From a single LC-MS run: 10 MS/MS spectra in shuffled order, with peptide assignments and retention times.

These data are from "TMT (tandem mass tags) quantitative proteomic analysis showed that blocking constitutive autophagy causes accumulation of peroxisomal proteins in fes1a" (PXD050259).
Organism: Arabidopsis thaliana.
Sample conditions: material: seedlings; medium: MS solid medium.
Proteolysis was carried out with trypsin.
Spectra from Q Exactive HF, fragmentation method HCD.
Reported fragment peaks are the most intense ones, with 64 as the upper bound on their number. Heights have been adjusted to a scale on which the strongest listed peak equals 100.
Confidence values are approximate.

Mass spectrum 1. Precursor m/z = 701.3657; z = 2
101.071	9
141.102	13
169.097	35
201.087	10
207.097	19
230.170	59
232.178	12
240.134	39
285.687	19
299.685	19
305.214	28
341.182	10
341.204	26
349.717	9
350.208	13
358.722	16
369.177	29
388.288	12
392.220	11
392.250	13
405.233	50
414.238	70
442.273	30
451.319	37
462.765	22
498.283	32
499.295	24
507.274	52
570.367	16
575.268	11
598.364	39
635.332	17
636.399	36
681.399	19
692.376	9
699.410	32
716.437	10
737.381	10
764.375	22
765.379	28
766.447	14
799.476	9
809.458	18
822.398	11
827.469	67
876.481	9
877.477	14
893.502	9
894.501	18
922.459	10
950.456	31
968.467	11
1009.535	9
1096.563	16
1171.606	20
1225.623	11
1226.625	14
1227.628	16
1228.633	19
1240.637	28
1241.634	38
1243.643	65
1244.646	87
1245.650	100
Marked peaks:
207.097 y(2)
575.268 y(6)
442.273 b(1)
499.295 b(2)
598.364 b(3)
699.410 b(4)
827.469 b(5)
414.238 b(5)^2+
462.765 b(6)^2+
498.283 b(7)^2+
681.399 b(4)-H2O
809.458 b(5)-H2O
405.233 b(5)-H2O^2+
570.367 a(3)
799.476 a(5)
240.134 int. PAA
369.177 int. PAAE
101.071 imm(Q)
305.214 cleaved tag
Possible sequences:
#1 (+304.21)-HGVTQPAAETS, probability 0.99
Eluted at 18.3 min

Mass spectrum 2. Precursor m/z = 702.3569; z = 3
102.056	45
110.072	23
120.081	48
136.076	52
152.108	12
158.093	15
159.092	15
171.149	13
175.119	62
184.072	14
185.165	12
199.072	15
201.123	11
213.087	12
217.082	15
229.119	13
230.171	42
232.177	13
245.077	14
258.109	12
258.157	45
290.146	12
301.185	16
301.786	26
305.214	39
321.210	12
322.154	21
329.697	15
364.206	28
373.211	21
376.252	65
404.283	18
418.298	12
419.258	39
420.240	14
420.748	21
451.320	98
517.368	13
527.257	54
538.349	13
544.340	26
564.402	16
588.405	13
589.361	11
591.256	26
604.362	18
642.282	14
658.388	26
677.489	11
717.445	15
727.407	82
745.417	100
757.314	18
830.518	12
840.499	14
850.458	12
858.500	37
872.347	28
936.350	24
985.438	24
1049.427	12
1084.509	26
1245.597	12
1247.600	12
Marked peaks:
175.119 y(1)
322.154 y(2)
591.256 y(5)
1049.427 y(9)
376.252 b(1)
544.340 b(3)
658.388 b(5)
745.417 b(6)
858.500 b(7)
158.093 y(1)-NH3
258.157 y(2)-CH4SO
527.257 y(5)-CH4SO
642.282 y(6)-CH4SO
757.314 y(7)-CH4SO
727.407 b(6)-H2O
840.499 b(7)-H2O
305.214 cleaved tag
Possible sequences:
#1 (+304.21)-APAGGSLVVIDDDGPDM(+15.99)R, probability 0.99
Eluted at 58.6 min

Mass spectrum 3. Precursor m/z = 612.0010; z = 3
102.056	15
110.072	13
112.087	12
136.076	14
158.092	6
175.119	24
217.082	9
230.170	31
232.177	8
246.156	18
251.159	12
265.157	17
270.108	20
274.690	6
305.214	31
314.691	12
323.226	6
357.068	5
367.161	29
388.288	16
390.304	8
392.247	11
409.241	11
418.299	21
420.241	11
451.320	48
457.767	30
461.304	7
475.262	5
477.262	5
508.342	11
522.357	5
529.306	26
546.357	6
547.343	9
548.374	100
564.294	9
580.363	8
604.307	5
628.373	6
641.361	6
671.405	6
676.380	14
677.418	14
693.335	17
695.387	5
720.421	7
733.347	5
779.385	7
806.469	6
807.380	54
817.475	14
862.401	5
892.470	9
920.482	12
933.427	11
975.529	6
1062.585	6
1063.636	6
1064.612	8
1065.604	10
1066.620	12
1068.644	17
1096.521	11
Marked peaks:
451.320 y(1)
548.374 y(2)
274.690 y(2)^2+
720.421 y(4)
817.475 y(5)
409.241 y(5)^2+
457.767 y(6)^2+
420.241 b(1)
477.262 b(2)
564.294 b(3)
693.335 b(4)
807.380 b(5)
392.247 a(1)
779.385 a(5)
270.108 int. PGD
367.161 int. PPGD
102.056 imm(E)
305.214 cleaved tag
Possible sequences:
#1 (+304.21)-DGSENLPPGDPK(+304.21), probability 0.99
Another precursor seems to contribute: (+304.21)-SHVIYAEEEAAGTR, 3+, precursor 612.98. Ions: y(1) 175.119, y(5) 475.262, b(2) 529.306, y(6) 604.307, b(3) 628.373, y(7) 733.347, y(9) 933.427
Eluted at 39.5 min

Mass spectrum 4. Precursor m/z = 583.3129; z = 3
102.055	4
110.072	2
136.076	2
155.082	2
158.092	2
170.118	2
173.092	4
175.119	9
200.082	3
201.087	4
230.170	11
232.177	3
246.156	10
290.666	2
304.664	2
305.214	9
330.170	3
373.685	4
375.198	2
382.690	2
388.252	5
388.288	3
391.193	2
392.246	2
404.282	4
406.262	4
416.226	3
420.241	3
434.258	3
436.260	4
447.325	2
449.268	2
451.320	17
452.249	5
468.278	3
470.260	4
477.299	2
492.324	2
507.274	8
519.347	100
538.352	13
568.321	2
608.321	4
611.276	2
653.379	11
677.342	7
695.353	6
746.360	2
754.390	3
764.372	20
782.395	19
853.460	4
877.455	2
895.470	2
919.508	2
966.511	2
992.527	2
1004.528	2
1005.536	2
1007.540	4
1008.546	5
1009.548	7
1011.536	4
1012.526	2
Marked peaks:
451.320 y(1)
538.352 y(2)
653.379 y(3)
853.460 y(5)
392.246 b(1)
507.274 b(2)
608.321 b(3)
695.353 b(4)
895.470 b(6)
966.511 b(7)
677.342 b(4)-H2O
764.372 b(5)-H2O
877.455 b(6)-H2O
102.055 imm(E)
305.214 cleaved tag
Possible sequences:
#1 (+304.21)-SDTSSIAEDSK(+304.21), probability 0.99
Eluted at 35.5 min

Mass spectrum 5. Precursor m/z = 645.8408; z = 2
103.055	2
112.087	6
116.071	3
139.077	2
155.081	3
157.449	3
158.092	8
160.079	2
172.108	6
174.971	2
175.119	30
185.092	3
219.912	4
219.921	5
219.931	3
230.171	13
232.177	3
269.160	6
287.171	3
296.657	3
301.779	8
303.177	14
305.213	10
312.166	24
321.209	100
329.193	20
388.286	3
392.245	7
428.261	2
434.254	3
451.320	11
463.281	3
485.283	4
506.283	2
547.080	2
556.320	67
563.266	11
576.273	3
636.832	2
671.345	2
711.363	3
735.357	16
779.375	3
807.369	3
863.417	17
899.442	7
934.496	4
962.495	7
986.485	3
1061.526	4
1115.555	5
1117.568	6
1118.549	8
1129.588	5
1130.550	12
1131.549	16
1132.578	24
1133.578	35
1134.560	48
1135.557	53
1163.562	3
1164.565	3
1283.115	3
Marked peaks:
175.119 y(1)
329.193 y(3)
428.261 y(4)
485.283 y(5)
556.320 y(6)
671.345 y(7)
899.442 y(11)
392.245 b(1)
506.283 b(3)
735.357 b(6)
863.417 b(8)
962.495 b(9)
158.092 y(1)-NH3
312.166 y(3)-NH3
934.496 a(9)
636.832 precursor-H2O^2+
112.087 imm(R-NH3)
305.213 cleaved tag
Possible sequences:
#1 (+304.21)-SGGGGDAGVPGR, probability 0.99
Eluted at 17.8 min

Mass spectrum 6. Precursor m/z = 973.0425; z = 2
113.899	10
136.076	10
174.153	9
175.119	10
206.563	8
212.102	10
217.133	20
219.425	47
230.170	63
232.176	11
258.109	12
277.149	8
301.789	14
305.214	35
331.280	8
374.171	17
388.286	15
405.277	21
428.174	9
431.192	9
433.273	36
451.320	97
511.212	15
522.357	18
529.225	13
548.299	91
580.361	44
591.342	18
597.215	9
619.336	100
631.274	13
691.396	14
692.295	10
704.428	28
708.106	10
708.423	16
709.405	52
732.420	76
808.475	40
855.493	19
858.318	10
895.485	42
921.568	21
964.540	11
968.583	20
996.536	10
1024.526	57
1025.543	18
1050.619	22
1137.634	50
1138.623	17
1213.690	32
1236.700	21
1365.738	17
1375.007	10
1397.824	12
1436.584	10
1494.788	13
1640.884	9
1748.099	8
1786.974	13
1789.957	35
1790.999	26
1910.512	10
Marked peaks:
451.320 y(1)
580.361 y(2)
709.405 y(3)
808.475 y(4)
433.273 b(1)
548.299 b(2)
619.336 b(3)
732.420 b(4)
895.485 b(5)
1024.526 b(6)
691.396 y(3)-H2O
405.277 a(1)
591.342 a(3)
704.428 a(4)
996.536 a(6)
136.076 imm(Y)
305.214 cleaved tag
Possible sequences:
#1 (+304.21)-QDAIYELVEEK(+304.21), probability 0.99
Eluted at 76.3 min

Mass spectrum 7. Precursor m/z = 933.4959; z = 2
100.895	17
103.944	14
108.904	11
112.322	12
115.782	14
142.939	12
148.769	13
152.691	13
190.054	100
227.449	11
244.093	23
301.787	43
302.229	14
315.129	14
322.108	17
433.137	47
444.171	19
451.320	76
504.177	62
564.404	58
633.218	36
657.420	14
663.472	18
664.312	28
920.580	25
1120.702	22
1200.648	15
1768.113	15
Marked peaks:
451.320 y(1)
564.404 y(2)
663.472 y(3)
920.580 y(5)
190.054 b(1)
433.137 b(3)
504.177 b(4)
633.218 b(5)
244.093 int. DQ
315.129 int. DQA
444.171 int. DQAE
Possible sequences:
#1 (+42.01)-M(+15.99)DQAELSIEQVLK(+304.21), probability 0.99
Eluted at 78.1 min

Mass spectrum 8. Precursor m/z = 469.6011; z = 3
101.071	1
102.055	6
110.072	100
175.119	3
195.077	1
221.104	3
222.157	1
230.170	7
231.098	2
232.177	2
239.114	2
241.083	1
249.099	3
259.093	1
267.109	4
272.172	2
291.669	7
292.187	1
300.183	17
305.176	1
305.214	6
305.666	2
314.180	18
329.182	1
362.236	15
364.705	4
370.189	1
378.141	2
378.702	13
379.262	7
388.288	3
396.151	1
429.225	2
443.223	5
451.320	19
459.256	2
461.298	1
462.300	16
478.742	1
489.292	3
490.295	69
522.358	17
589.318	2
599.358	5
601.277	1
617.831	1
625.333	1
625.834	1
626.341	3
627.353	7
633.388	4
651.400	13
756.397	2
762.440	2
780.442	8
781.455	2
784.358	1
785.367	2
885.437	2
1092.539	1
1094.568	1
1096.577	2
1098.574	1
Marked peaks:
451.320 y(1)
522.358 y(2)
651.400 y(3)
780.442 y(4)
459.256 y(5)^2+
362.236 b(1)
490.295 b(2)
627.353 b(3)
314.180 b(3)^2+
756.397 b(4)
378.702 b(4)^2+
885.437 b(5)
443.223 b(5)^2+
478.742 b(6)^2+
633.388 y(3)-H2O
305.176 b(3)-H2O^2+
305.666 b(3)-NH3^2+
370.189 b(4)-NH3^2+
462.300 a(2)
599.358 a(3)
231.098 int. EE-CO
239.114 int. HE-CO
241.083 int. EE-H2O
249.099 int. HE-H2O
259.093 int. EE
267.109 int. HE
378.141 int. HEE-H2O
396.151 int. HEE
101.071 imm(Q)
102.055 imm(E)
110.072 imm(H)
305.214 cleaved tag
Possible sequences:
#1 (+304.21)-GQHEEAK(+304.21), probability 0.99
Eluted at 13.7 min

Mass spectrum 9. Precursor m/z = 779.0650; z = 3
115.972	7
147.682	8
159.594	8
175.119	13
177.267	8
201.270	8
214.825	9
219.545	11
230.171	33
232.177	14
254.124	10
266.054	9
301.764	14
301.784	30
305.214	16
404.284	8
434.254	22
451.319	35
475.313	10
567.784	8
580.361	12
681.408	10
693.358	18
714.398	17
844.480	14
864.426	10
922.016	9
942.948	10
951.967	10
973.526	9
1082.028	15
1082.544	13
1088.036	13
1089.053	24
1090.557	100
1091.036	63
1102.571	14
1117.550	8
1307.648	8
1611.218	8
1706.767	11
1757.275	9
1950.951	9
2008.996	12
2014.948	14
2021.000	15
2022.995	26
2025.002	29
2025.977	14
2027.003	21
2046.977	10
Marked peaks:
451.319 y(1)
580.361 y(2)
681.408 y(3)
844.480 y(4)
973.526 y(5)
1102.571 y(6)
434.254 b(1)
693.358 b(3)
864.426 b(5)
567.784 b(7)^2+
942.948 b(13)^2+
1117.550 b(7)-NH3
305.214 cleaved tag
Possible sequences:
#1 (+304.21)-EC(+57.02)VGNNRVEEYTEK(+304.21), probability 0.99
Eluted at 41.5 min

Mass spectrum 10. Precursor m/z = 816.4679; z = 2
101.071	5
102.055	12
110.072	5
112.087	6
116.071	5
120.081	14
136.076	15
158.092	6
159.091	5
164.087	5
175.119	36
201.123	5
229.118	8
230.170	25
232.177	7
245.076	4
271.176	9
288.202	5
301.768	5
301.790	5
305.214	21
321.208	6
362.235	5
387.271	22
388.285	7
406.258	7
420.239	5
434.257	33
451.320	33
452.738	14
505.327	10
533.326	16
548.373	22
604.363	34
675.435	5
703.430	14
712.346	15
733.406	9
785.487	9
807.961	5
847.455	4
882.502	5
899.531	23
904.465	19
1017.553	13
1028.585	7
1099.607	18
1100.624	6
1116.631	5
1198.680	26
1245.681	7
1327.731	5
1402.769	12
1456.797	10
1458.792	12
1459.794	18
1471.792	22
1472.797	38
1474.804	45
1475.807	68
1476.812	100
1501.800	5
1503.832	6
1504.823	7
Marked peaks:
175.119 y(1)
288.202 y(2)
387.271 y(3)
785.487 y(7)
899.531 y(8)
1099.607 y(10)
1198.680 y(11)
434.257 b(1)
533.326 b(2)
604.363 b(3)
733.406 b(4)
847.455 b(5)
904.465 b(6)
1017.553 b(7)
1116.631 b(8)
158.092 y(1)-NH3
271.176 y(2)-NH3
882.502 y(8)-NH3
406.258 a(1)
505.327 a(2)
807.961 precursor-NH3^2+
102.055 imm(E)
112.087 imm(R-NH3)
305.214 cleaved tag
Possible sequences:
#1 (+304.21)-EVAENGLVEVLR, probability 0.99
Eluted at 73.1 min